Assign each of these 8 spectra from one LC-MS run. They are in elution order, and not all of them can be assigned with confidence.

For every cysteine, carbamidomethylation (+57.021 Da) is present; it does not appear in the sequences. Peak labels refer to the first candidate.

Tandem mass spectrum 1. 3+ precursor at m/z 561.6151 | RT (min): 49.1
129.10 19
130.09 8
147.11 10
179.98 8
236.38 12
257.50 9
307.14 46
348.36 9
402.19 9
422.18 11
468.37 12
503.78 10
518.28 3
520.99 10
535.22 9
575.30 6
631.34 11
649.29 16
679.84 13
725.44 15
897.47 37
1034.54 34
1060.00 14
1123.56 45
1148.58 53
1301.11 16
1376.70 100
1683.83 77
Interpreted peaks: {"y1 +K": 147.11, "y2 +C": 307.14, "y3 +D": 422.18, "y5 +NI": 649.29, "b6": 725.44, "b8 +GD": 897.47, "b9 +H": 1034.54, "b10 +N": 1148.58, "b11++ +I": 631.34, "b12 +D": 1376.70, "y1-H2O": 129.10, "y1-NH3": 130.09, "y9-H2O++": 535.22, "b12-H2O++": 679.84}
Match: NIRLVEGDHNIDCK
Confidence: secure, 99%
Modifications: only the fixed ones; Calculated mass: 1681.8206 Da; Matched intensity: 61%; Stretches of unproven order: N1-E6, G7-D8

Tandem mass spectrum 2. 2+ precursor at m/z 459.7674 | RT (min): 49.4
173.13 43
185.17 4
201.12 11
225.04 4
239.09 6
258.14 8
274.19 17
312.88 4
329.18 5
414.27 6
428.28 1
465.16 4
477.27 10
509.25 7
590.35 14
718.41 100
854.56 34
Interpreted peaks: {"y5": 477.27, "y6 +L": 590.35, "y8 +GA": 718.41, "b2 +SL": 201.12, "b3 +G": 258.14, "b4 +A": 329.18, "a2": 173.13}
Match: SLGALSATAK
Confidence: probable, 90%
Modifications: none; Calculated mass: 917.5182 Da; Matched intensity: 69%; Stretches of unproven order: S1-L2, S6-K10

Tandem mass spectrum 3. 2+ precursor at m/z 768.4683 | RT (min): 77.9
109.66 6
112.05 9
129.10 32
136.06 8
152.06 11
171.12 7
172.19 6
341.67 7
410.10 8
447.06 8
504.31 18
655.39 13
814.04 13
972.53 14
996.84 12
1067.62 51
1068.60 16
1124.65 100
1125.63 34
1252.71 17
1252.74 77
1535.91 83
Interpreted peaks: {"y7": 655.39, "y11": 1067.62, "y12 +G": 1124.65, "y13 +K": 1252.74, "b2 +VA": 171.12}
Match: VAIKGPLTTPVGGGIR
Confidence: probable, 90%
Modifications: none; Calculated mass: 1534.9195 Da; Matched intensity: 45%; Stretches of unproven order: V1-A2, P6-T9, P10-R16

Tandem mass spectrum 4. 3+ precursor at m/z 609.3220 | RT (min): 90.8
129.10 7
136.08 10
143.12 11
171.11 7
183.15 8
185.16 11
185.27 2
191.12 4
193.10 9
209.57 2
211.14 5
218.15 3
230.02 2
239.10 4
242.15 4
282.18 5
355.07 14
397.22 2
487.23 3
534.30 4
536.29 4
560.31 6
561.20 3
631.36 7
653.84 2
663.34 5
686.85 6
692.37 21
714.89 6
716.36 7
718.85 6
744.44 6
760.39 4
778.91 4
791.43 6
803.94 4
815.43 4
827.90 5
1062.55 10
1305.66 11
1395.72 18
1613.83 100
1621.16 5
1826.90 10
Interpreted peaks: {"y5": 534.30, "y7 +GT": 692.37, "y8 +V": 791.43, "y11 +GDV": 1062.55, "y14 +AYV": 1395.72, "y1-H2O": 129.10, "y13-H2O++": 653.84, "a2": 193.10, "internal PLA": 282.18, "imm. Y": 136.08}
Match: GYPLAYVGDVVGTGSSRK
Confidence: probable, 90%
Modifications: none; Calculated mass: 1824.9370 Da; Matched intensity: 24%; Stretches of unproven order: G1-L4, A5-V7, G8-V10, G12-T13, G14-K18

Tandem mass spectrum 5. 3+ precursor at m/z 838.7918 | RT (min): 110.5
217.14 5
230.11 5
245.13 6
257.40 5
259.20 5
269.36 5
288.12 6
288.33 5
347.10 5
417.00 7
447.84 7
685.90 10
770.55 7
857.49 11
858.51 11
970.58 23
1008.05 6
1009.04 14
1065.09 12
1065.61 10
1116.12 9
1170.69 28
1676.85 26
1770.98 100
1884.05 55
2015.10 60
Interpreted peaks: {"y8": 857.49, "y9 +L": 970.58, "y11 +TV": 1170.69, "y13++ +TV": 685.90, "y17": 1770.98, "y18 +I": 1884.05, "y19 +M": 2015.10, "y19++": 1008.05, "internal LM-CO": 217.14, "internal LM": 245.13, "internal GET": 288.12}
Match: VGETLMIGDEVTVTVLGVKGNQVR
Confidence: probable, 90%
Modifications: none; Calculated mass: 2513.3523 Da; Matched intensity: 70%; Stretches of unproven order: V1-L5, G8-V11, T12-V13, T14-V15, G17-R24

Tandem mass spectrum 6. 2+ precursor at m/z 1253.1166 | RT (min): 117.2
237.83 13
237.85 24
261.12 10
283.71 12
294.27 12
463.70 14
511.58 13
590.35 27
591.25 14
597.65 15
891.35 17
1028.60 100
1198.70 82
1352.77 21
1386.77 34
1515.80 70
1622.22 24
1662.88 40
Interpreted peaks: {"y5": 590.35, "y9": 1028.60, "y11 +GL": 1198.70, "y13 +GM": 1386.77, "y14 +E": 1515.80, "y15 +F": 1662.88}
Match: VSGGSYEYFEGMGLPDLISEVKK
Confidence: probable, 90%
Modifications: none; Calculated mass: 2504.2145 Da; Matched intensity: 65%; Stretches of unproven order: V1-Y8, G11-M12, G13-L14, P15-I18, S19-K23

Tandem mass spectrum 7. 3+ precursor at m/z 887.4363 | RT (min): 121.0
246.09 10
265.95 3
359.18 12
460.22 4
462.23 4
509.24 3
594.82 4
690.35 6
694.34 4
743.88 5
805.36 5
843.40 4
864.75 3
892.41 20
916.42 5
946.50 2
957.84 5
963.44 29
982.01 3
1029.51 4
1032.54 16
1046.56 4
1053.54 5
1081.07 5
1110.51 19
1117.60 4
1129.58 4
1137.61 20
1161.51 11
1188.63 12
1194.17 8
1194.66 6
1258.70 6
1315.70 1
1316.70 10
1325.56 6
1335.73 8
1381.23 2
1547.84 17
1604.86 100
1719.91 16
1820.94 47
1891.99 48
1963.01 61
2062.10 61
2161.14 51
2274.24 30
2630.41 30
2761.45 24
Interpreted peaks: {"y4": 462.23, "y6 +LD": 690.35, "y7 +D": 805.36, "y8 +S": 892.41, "y9 +A": 963.44, "y10 +F": 1110.51, "b9": 1046.56, "b10 +A": 1117.60, "b11 +A": 1188.63, "b11++": 594.82, "b12 +F": 1335.73}
Match: TALAQYRELAAFSQFASDLDDATR
Confidence: probable, 90%
Modifications: none; Calculated mass: 2659.2878 Da; Matched intensity: 15%; Stretches of unproven order: T1-L9, S13-Q14, L19-D20, D21-R24
Likely co-fragmented peptide: NMITGAAQMDGAILVVAATDGPMPQTREHILLGR (4+), giving b2 246.09, b3 359.18, b4 460.22, b12 1161.51, y13 1547.84, y15 1719.91, y17 1891.99, y18 1963.01, y19 2062.10, y21 2274.24, y25 2630.41, y26 2761.45

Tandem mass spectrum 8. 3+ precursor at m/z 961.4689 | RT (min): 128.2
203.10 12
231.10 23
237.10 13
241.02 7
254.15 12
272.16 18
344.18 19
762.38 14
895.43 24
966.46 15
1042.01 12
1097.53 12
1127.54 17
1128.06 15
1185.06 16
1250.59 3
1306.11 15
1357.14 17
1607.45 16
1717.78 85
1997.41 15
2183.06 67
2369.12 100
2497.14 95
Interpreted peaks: {"y7": 762.38, "y19": 2183.06, "y20++ +A": 1127.54, "y21 +D": 2369.12, "y21++": 1185.06, "y23++ +LE": 1306.11, "b3 +VAT": 272.16, "b3-H2O": 254.15, "internal TE-CO": 203.10, "internal TE": 231.10, "internal TLE": 344.18}
Match: VATLEDATEMVNLYRDALDAGECVVK
Confidence: uncertain, 60%

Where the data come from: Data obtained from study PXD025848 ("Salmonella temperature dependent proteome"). The biological source of the sample is Salmonella enterica subsp. enterica serovar Typhimurium str. 14028S. The study examines how Salmonella Typhimurium adapts its proteome to growth outside the host, combining nutrient-rich (LB) or minimal (PCN) medium with growth temperatures from 8 °C to 37 °C. Whole-cell lysates of wild-type cultures at late-log phase were analysed by label-free quantification, with three biological replicates per condition. Each lower temperature was compared with 37 °C in the same medium. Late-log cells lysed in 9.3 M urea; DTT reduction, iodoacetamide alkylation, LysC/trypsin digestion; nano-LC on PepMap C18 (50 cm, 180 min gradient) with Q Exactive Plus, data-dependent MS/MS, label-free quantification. Proteins were digested with trypsin.